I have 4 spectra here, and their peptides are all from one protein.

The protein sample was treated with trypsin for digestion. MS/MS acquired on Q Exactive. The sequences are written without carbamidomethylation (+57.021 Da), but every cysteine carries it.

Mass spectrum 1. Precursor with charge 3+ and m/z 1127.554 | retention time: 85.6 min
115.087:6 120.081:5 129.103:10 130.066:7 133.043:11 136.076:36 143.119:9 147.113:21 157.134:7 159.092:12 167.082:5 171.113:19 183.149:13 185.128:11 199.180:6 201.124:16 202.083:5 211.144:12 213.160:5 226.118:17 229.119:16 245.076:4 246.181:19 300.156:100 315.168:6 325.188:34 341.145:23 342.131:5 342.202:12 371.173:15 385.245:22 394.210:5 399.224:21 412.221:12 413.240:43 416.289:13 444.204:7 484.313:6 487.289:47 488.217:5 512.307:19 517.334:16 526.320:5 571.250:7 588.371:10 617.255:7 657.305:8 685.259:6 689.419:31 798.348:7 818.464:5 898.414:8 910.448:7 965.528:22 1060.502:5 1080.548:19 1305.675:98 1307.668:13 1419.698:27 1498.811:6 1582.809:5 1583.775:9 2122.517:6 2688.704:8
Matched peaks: y1 (147.113); y2 (246.181); y4 (416.289); y5 (517.334); y6 (588.371); y7 (689.419); y8 (818.464); y9 (965.528); y10 (1080.548); y12 (1305.675); y13 (1419.698); b2 (185.128); b3 (300.156); b4 (413.240); b5 (526.320); y1-18 (129.103); b9-18 (910.448); a2 (157.134); a4 (385.245); GI-28 internal (143.119); GI internal (171.113); PL-28 internal (183.149); SL internal (201.124); NS internal (202.083); PL internal (211.144); IV internal (213.160); PQ internal (226.118); DL internal (229.119); DE internal (245.076); LNS internal (315.168); PLN internal (325.188); PQD internal (341.145); DLI internal (342.202); CPL internal (371.173); PLNS internal (412.221); PQDF internal (488.217); PQDFE internal (617.255); imm F (120.081); imm C(cam) (133.043); imm Y (136.076); imm W (159.092)
Peptide candidates:
1. IADLIDEGTWCPLNSLYNPQDFETATGIVK [99%]

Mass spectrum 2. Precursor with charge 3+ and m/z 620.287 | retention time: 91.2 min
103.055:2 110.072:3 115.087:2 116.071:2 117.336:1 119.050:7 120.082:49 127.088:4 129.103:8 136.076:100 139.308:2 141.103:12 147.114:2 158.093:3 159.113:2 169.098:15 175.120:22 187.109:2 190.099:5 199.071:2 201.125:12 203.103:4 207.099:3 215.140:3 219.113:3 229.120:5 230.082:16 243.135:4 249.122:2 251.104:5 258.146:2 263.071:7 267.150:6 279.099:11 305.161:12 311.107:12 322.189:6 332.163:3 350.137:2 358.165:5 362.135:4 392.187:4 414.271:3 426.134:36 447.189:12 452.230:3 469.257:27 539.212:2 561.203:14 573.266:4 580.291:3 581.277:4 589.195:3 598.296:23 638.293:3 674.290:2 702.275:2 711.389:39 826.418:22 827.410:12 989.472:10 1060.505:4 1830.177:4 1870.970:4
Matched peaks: y1 (175.120); y2 (322.189); y3 (469.257); y4 (598.296); y5 (711.389); y6 (826.418); y7 (989.472); y8 (1060.505); b2 (311.107); b3 (426.134); b4 (589.195); b5 (702.275); y1-17 (158.093); y2-17 (305.161); y3-17 (452.230); y4-18 (580.291); y4-17 (581.277); b3-64 (362.135); a4 (561.203); a5 (674.290); PA-28 internal (141.103); PA internal (169.098); DL-28 internal (201.125); LE-28 internal (215.140); DL internal (229.120); LE internal (243.135); DY-28 internal (251.104); M(ox)D internal (263.071); DY internal (279.099); PAY internal (332.163); AYD internal (350.137); DLE internal (358.165); PAYD internal (447.189); imm F (120.082); imm Y (136.076)
Peptide candidates:
1. YM(ox)DYLPAYDLEFFR [99%]

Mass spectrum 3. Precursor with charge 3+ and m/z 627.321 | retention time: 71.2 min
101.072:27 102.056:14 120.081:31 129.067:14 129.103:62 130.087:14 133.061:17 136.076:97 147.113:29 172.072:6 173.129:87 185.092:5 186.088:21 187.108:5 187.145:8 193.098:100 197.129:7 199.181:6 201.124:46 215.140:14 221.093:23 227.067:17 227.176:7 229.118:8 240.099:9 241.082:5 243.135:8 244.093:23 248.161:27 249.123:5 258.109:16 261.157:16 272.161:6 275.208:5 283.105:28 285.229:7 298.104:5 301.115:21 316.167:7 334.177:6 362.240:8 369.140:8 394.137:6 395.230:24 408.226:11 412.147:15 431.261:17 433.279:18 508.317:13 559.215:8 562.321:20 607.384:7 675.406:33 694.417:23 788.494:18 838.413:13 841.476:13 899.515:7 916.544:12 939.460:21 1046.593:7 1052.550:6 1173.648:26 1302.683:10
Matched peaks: y1 (147.113); y2 (275.208); y3 (362.240); y4 (433.279); y5 (562.321); y6 (675.406); y7 (788.494); y8 (916.544); y11 (1173.648); y12 (1302.683); b2 (221.093); b3 (334.177); y1-18 (129.103); y1-17 (130.087); y8-17 (899.515); b3-18 (316.167); a2 (193.098); EGA-18 internal (240.099); EGA internal (258.109); imm Q (101.072); imm E (102.056); imm Y (136.076)
Peptide candidates:
1. GYIDEEGAEQIIEASKK [90%]

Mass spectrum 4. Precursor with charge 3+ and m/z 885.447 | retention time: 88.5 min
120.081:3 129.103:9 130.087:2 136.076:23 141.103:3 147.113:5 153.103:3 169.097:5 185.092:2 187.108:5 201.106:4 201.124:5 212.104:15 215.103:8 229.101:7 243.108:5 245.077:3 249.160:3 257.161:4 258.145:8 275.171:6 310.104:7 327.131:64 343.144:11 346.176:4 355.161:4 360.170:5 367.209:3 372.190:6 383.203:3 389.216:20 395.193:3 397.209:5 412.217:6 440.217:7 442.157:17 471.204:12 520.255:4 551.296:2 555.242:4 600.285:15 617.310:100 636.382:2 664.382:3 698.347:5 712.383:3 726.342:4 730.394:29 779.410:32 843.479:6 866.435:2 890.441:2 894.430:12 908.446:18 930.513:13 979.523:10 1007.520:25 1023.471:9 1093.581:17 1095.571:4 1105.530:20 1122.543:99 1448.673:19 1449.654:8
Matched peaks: y1 (147.113); y2 (275.171); y3 (389.216); y4 (520.255); y5 (617.310); y6 (730.394); y7 (843.479); y8 (930.513); y9 (1093.581); b2 (215.103); b6 (726.342); b8 (894.430); b9 (1007.520); b10 (1122.543); b13 (1448.673); y1-18 (129.103); y1-17 (130.087); y2-18 (257.161); y2-17 (258.145); y3-17 (372.190); y5-17 (600.285); b6-17^2 (355.161); b10-17 (1105.530); a2 (187.108); a6 (698.347); a8 (866.435); a9 (979.523); PA-28 internal (141.103); PA internal (169.097); PM-28 internal (201.106); SI internal (201.124); PN internal (212.104); PM internal (229.101); NQ internal (243.108); DE internal (245.077); DPN internal (327.131); PMN internal (343.144); EPR internal (383.203); PALD internal (397.209); LDPN internal (440.217); DPND internal (442.157); PMNQ internal (471.204); PREPA internal (551.296); PREPAL internal (664.382); imm Y (136.076)
Peptide candidates:
1. VDEPREPALDPNDLYSILPMNQK [99%]

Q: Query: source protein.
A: Glutaconyl-CoA decarboxylase subunit alpha (HMPREF9195_01433, A0AA87TER5, Treponema medium).

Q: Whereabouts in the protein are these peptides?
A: IADLIDEGTWCPLNSLYNPQDFETATGIVK (67-96), GYIDEEGAEQIIEASKK (228-244), YMDYLPAYDLEFFR (281-294), VDEPREPALDPNDLYSILPMNQK (295-317).

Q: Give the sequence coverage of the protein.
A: In residues: 84 of 585, or 14%.